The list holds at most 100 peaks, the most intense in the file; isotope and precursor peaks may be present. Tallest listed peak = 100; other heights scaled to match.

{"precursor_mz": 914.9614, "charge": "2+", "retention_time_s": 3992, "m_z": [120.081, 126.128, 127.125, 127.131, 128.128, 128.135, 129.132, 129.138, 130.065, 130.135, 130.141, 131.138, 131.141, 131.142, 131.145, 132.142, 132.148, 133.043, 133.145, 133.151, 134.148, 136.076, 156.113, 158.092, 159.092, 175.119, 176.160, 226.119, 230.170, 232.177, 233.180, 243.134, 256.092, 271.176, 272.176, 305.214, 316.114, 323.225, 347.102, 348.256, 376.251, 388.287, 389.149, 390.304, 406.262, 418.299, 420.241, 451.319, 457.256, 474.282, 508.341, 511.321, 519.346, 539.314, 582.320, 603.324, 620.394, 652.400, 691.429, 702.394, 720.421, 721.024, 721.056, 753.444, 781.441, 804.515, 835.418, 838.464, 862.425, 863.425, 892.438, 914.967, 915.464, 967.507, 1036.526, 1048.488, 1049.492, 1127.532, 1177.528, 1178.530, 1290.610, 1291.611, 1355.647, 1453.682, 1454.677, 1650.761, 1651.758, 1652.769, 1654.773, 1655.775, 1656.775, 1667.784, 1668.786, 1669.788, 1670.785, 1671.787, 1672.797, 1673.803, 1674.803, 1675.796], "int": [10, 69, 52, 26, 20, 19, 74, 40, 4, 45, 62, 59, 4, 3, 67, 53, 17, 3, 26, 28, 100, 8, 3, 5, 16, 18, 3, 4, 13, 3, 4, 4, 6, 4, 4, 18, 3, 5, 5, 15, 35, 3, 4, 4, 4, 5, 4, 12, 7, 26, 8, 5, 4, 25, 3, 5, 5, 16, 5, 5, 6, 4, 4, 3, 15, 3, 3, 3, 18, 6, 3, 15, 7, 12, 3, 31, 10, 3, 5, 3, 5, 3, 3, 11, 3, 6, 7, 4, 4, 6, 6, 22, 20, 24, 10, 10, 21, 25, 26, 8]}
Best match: (+304.21)-AYLEGEC(+57.02)VEWLR 99%
Modified residues: a TMTpro tag on the N-terminus and carbamidomethylation on C7
Chemical formula: C76[13C]7H126N18[15N]2O24S
Bonds covered: 10 of 11
Measured neutral mass: 1827.908 Da
Order not shown by the fragments: W10-L11
Annotation: 134.148 tag reporter, 129.132 tag reporter, 126.128 tag reporter, 131.145 tag reporter, 130.141 tag reporter, 131.138 tag reporter, 132.142 tag reporter, 127.125 tag reporter, 130.135 tag reporter, 129.138 tag reporter, 376.251 b1, 1048.488 y8, 133.151 tag reporter, 127.131 tag reporter, 474.282 y3, 133.145 tag reporter, 539.314 b2, 128.128 tag reporter, 128.135 tag reporter, 175.119 y1, 862.425 y6, 305.214 intact tag, 132.148 tag reporter, 159.092 W immonium, 652.400 b3, 348.256 a1, 914.967 parent 2+, 781.441 b4, 967.507 b6, 1453.682 y11, 1049.492 y8 M+1, 136.076 Y immonium, 915.464 parent 2+ M+1, 457.256 y3-NH3, 863.425 y6 M+1, 347.102 internal GEC(+57.02), 158.092 y1-NH3, 702.394 y5, 603.324 y4, 1290.610 y10, 1177.528 y9, 511.321 a2, 389.149 internal EC(+57.02)V, 243.134 internal LE, 131.141 tag reporter, 271.176 y2-NH3, 838.464 b5, 316.114 internal EGE, 1355.647 b9, 1127.532 b7, 1291.611 y10 M+1, 131.142 tag reporter, 1454.677 y11 M+1, 753.444 a4, 133.043 C(cam) immonium, 1178.530 y9 M+1

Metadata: This one is from Rattus norvegicus. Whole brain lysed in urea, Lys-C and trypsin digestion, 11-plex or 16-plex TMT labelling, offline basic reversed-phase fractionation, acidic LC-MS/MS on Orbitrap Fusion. Enzyme: trypsin. Instrument = Orbitrap Fusion; fragmentation = HCD.